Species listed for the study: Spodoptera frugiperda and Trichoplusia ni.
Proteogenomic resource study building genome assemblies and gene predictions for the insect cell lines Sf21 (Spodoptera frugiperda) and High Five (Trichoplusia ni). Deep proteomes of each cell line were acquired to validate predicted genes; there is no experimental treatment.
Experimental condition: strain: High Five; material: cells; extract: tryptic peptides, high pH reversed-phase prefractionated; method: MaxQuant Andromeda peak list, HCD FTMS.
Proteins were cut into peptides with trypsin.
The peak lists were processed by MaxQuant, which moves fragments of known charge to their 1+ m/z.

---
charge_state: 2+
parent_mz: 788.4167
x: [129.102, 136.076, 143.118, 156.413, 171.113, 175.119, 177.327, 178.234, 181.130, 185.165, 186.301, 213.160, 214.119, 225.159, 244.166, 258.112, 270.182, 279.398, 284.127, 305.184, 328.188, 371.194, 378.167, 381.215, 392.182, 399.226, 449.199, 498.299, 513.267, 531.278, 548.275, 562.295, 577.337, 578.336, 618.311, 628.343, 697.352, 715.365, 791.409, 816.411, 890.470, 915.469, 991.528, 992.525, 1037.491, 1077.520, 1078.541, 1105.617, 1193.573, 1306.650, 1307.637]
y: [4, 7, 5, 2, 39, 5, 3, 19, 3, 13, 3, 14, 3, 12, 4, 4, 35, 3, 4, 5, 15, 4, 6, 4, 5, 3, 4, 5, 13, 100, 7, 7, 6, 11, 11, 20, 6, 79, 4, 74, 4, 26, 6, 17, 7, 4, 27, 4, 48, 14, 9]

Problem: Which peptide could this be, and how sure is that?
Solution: VAVLDYVTPSPQ(deam)GTK
Assignment confidence: 0.98

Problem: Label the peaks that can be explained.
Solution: 531.28 y5, 715.37 y7, 816.41 y8, 1193.57 y11, 171.11 b2, 270.18 b3, 1078.54 y10, 915.47 y9, 328.19 int VLD, 1306.65 y12, 213.16 int VL, 185.17 int VL-CO, 513.27 y5-H2O, 618.31 y6, 136.08 imm. Y, 697.35 y7-H2O, 378.17 int DYV, 498.30 b5, 392.18 int LDY, 143.12 a2, 305.18 y3, 129.10 y1-H2O, 284.13 int PQ(deam)G, 399.23 int AVLD

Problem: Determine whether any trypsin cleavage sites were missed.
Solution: The peptide contains none.

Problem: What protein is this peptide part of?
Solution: thioredoxin-disulfide reductase (NADPH) (SFRICE_000994, A0A2H1VTD3, Spodoptera frugiperda), residues 91 to 105; the same sequence is also encoded elsewhere (other genes: 2).

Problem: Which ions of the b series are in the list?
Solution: b2, b3 and b5.